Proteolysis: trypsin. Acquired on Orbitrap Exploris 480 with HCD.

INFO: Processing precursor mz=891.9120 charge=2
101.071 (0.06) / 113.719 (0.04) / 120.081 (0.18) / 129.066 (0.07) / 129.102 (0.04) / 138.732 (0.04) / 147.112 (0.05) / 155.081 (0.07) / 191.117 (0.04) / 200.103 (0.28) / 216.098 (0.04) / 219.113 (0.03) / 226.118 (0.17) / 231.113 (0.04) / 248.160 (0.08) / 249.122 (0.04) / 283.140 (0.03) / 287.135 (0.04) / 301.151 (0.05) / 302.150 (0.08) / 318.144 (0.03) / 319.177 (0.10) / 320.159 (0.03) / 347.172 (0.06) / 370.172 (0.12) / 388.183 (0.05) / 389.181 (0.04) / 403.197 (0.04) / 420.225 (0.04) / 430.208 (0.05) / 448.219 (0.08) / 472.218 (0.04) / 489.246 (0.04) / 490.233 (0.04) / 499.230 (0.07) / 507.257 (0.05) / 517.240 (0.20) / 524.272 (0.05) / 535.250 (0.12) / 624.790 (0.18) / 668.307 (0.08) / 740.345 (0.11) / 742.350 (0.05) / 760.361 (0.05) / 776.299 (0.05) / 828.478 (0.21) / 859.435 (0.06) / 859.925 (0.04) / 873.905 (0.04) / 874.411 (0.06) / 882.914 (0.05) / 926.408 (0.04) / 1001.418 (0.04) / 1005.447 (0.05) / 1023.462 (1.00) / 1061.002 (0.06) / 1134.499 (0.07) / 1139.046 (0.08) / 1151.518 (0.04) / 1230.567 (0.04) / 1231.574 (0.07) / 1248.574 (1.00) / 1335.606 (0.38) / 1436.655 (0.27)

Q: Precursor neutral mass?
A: Computed: 1781.809 Da. Method: (m/z − 1.00728) × 2.

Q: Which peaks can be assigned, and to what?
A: 147.112 = y_1+; 248.160 = y_2+; 524.272 = y_4+; 740.345 = y_6+; 926.408 = y_8+; 1023.462 = y_9+; 1151.518 = y_10+; 1248.574 = y_11+; 624.790 = y_11++; 1335.606 = y_12+; 668.307 = y_12++; 1436.655 = y_13+; 129.066 = b_2+; 200.103 = b_3+; 347.172 = b_4+; 448.219 = b_5+; 535.250 = b_6+; 760.361 = b_8+; 129.102 = y_1-H2O+; 1005.447 = y_9-H2O+; 1134.499 = y_10-NH3+; 1230.567 = y_11-H2O+; 430.208 = b_5-H2O+; 517.240 = b_6-H2O+; 742.350 = b_8-H2O+; 101.071 = a_2+; 319.177 = a_4+; 420.225 = a_5+; 507.257 = a_6+; 882.914 = precursor-H2O++; 155.081 = int(PG); 191.117 = int(AF-CO); 219.113 = int(AF); 226.118 = int(PQ); 231.113 = int(FT-H2O); 249.122 = int(FT); 283.140 = int(QPG); 302.150 = int(AFT-H2O); 320.159 = int(AFT); 120.081 = F immonium

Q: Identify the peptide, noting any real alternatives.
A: GAAFTSPQPGESEFETK
Estimated probability: 0.99

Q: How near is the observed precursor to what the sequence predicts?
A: The mass error is -0.8 ppm, as the calculated m/z is 891.9127.

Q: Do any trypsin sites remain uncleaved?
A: No site was missed.

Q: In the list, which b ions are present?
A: b2, b3, b4, b5, b6 and b8.

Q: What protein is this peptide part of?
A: Tat pathway signal sequence (DWX27_15465, A0A3E4IEN1, Bacteroides intestinalis), residues 361 to 377.